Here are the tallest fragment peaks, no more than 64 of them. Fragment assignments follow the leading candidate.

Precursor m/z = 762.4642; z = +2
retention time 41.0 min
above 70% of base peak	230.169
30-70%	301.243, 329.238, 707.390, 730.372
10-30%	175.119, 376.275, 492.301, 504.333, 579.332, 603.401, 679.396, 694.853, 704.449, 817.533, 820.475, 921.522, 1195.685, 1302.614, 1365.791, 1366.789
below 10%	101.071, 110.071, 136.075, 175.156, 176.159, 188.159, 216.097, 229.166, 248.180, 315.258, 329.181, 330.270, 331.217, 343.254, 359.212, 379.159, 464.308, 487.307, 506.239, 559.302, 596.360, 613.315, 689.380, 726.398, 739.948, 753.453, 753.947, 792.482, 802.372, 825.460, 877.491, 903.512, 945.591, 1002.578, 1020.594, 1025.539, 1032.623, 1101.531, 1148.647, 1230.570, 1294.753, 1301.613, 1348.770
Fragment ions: 376.275 = y1 +K[+229.1629]; 504.333 = y2 +Q; 603.401 = y3 +V; 704.449 = y4 +T; 817.533 = y5 +I; 945.591 = y6 +Q; 1032.623 = y7 +S; 1195.685 = y8 +Y; 329.238 = b1 +[+229.1629]-V; 492.301 = b2 +Y; 579.332 = b3 +S; 707.390 = b4 +Q; 820.475 = b5 +I; 921.522 = b6 +T; 1020.594 = b7 +V; 1148.647 = b8 +Q; 487.307 = y2-NH3; 689.380 = b4-H2O; 903.512 = b6-H2O; 1002.578 = b7-H2O; 301.243 = a1; 464.308 = a2; 679.396 = a4; 792.482 = a5; 753.453 = prec-H2O 2+; 753.947 = prec-NH3 2+; 216.097 = internal SQ; 329.181 = internal SQI; 379.159 = internal YSQ; 101.071 = Imm-Q; 136.075 = Imm-Y; 230.169 = whole tag
ID: [+229.1629]-VYSQITVQK[+229.1629] [99%]
Calculated monoisotopic mass: 1522.9125 Da
Precursor error: +0.9 ppm
Share of listed intensity explained: 69%
Protein's organism: Homo sapiens
Precursor neutral mass: 1522.914 Da

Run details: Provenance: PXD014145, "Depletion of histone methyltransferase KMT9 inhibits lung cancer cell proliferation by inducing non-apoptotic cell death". The sample is from Homo sapiens. Proteolysis: trypsin. Fragment spectra were generated by HCD and measured on Q Exactive.